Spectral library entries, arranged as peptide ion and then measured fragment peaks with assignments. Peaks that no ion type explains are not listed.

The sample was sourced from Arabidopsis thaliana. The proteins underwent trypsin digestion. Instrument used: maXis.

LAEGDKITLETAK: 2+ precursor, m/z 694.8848
-----
314.1677 ... 215 <b3>
319.1964 ... 404 <y3>
414.2340 ... 508 <internal-GDKI>
430.2332 ... 131 <y4-H2O>
448.2353 ... 164 <y4>
486.2209 ... 259 <b5>
538.3045 ... 414 <y10++>
561.3239 ... 172 <y5>
593.8193 ... 271 <y11-H2O++>
596.2996 ... 123 <b6-H2O>
602.8246 ... 616 <y11++>
614.3084 ... 413 <b6>
638.3441 ... 724 <y12++>
644.3608 ... 122 <y6-H2O>
662.3706 ... 999 <y6>
685.8785 ... 287 <precursor-H2O++>
727.3973 ... 131 <b7>
775.4554 ... 660 <y7>
903.5559 ... 335 <y8>
1018.5842 ... 136 <y9>
1070.5712 ... 332 <b10>
1075.5975 ... 480 <y10>
1204.6420 ... 527 <y11>
-----
Confidence: secure, 99%

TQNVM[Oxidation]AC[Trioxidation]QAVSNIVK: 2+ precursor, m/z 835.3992
-----
230.1123 ... 135 <b2>
344.1591 ... 167 <b3>
359.2653 ... 70 <y3>
414.2353 ... 33 <internal-VSNI>
415.2289 ... 69 <a4>
426.2003 ... 68 <b4-NH3>
432.1919 ... 30 <internal-NVM[Oxidation]A>
443.2272 ... 199 <b4>
473.3098 ... 151 <y4>
543.3214 ... 39 <y5-NH3>
560.3385 ... 999 <y5>
572.2538 ... 59 <b5-H2O>
573.2444 ... 87 <b5-NH3>
590.2640 ... 111 <b5>
659.4108 ... 233 <y6>
661.2980 ... 160 <b6>
730.4442 ... 439 <y7>
841.4789 ... 29 <y8-NH3>
858.5019 ... 107 <y8>
940.3460 ... 116 <b8>
1009.4960 ... 51 <y9>
1011.3846 ... 80 <b9>
1080.5507 ... 30 <y10>
1110.4574 ... 36 <b10>
1227.5737 ... 42 <y11>
-----
Confidence: probable, 90%